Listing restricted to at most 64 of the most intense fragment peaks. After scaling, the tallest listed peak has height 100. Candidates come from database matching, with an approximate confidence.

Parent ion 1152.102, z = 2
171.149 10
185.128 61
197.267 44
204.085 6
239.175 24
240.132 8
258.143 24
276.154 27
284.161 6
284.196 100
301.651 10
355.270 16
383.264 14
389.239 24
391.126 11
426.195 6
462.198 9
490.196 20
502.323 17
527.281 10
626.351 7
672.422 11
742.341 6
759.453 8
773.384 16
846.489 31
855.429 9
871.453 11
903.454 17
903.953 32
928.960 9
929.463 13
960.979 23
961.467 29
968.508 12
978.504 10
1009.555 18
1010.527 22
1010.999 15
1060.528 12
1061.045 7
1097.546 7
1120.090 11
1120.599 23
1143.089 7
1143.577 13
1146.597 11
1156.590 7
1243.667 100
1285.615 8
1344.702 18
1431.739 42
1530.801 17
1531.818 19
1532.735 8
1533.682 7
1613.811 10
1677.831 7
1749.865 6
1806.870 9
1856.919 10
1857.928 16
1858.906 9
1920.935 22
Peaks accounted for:
185.128  b2
258.143  y2-H2O
276.154  y2
284.196  b3
355.270  a4
383.264  b4
389.239  y3
391.126  internal N[Deamidated]GAM[Oxidation]
502.323  y4
626.351  b7
672.422  y6
759.453  y7
773.384  b8
846.489  y8
855.429  b9-NH3
871.453  y17-CH4SO++
903.454  y17++
903.953  y17++ isotope
960.979  y18++
1009.555  y9
1060.528  b11
1120.090  p-CH4SO++
1120.599  p-CH4SO++ isotope
1143.089  p-H2O++
1143.577  p-NH3++
1146.597  y10
1243.667  y11
1344.702  y12
1431.739  y13
1530.801  y14
1677.831  y15
1920.935  y18
Putative peptide: LAVVN[Deamidated]GAM[Oxidation]VSTPHYSSGLLIEK - 0.80 or other - 0.20
Measured neutral mass: 2302.189 Da

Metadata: Sample organism: Mus musculus. The study asks whether transglutaminase 3 (TGM3) cross-links the MUC2 mucin and stabilizes the colonic mucus layer. Colonic mucus from wild-type and Tgm3 knockout mice was separated by composite agarose-PAGE, and MUC2 bands were excised and analysed by LC-MS/MS to characterise the mucin. Conditions of this sample: strain: C57BL/6N; material: colonic mucus, MUC2 gel band; genotype: wild type. Proteins were digested with trypsin. For these measurements the instrument was Q Exactive HF and fragmentation was done by HCD.